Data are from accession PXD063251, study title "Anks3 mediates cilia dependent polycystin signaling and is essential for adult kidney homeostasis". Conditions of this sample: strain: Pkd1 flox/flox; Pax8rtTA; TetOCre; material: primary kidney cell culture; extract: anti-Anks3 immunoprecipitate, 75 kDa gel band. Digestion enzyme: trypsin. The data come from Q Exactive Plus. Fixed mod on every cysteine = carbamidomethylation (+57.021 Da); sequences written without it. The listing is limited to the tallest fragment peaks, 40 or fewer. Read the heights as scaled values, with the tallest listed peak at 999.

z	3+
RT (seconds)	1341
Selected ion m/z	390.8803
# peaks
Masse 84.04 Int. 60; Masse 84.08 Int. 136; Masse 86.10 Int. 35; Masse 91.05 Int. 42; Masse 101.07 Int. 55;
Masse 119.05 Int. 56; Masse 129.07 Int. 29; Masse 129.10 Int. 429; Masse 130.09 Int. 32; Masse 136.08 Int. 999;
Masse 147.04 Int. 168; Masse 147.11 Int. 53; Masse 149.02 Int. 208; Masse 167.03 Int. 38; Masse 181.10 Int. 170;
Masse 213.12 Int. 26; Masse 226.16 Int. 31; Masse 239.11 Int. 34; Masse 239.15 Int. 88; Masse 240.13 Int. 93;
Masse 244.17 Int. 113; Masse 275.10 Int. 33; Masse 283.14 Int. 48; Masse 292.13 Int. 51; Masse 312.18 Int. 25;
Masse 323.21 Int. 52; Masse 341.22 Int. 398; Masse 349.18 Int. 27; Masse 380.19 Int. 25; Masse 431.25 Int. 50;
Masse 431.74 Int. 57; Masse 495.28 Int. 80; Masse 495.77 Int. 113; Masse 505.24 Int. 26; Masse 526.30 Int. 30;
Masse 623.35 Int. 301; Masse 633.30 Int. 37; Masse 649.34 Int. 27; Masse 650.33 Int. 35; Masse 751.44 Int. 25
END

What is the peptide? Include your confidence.
1. YQQKPGQPPK [high]

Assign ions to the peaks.
84.04,imm. Q-NH3
84.08,imm. K-NH3
101.07,imm. Q
129.10,y1-H2O+
130.09,y1-NH3+
136.08,imm. Y
147.11,y1+
226.16,y2-H2O+
244.17,y2+
275.10,b2-NH3+
283.14,int. PGQ
292.13,b2+
312.18,y6++
323.21,y3-H2O+
341.22,y3+
380.19,int. PGQP
431.74,y8-NH3++
495.77,y9-NH3++
526.30,y5+
623.35,y6+
751.44,y7+

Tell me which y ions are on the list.
y1, y2, y3, y5, y6 and y7.

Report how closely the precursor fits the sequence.
Theoretical m/z = 390.8804, thus error = -0.2 ppm.